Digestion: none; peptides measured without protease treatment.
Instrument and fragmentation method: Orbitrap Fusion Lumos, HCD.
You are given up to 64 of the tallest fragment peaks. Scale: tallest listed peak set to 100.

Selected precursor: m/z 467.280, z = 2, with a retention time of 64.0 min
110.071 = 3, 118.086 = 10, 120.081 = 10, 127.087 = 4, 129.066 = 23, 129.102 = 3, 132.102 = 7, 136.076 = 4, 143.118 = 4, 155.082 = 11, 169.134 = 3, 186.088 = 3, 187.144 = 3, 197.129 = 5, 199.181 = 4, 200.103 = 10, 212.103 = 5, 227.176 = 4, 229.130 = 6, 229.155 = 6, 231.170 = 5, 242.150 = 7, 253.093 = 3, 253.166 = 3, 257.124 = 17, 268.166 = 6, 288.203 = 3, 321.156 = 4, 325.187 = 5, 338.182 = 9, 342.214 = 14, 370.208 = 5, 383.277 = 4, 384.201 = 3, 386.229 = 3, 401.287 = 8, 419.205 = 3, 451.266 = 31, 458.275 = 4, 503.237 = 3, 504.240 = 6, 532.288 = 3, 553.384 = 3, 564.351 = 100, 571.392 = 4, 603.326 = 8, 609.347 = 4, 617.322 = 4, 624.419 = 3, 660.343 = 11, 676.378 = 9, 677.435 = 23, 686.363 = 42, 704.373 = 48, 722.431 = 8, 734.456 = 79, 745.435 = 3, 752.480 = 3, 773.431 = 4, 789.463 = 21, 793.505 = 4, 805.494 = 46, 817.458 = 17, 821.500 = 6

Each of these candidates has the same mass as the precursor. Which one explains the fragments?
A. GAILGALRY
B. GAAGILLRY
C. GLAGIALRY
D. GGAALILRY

Answer: B (GAAGILLRY).

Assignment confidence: firm
Peak identities: b2 129.066, immonium Y 136.076, internal-IL-28 199.181, b3 200.103, internal-IL 227.176, a4 229.130, internal-AGI 242.150, b4 257.124, y2-17 321.156, y2 338.182, a5 342.214, b5 370.208, internal-LLR 383.277, y3 451.266, precursor-18^2 458.275, y4 564.351, y5 677.435, y6 734.456, b8 752.480, y7 805.494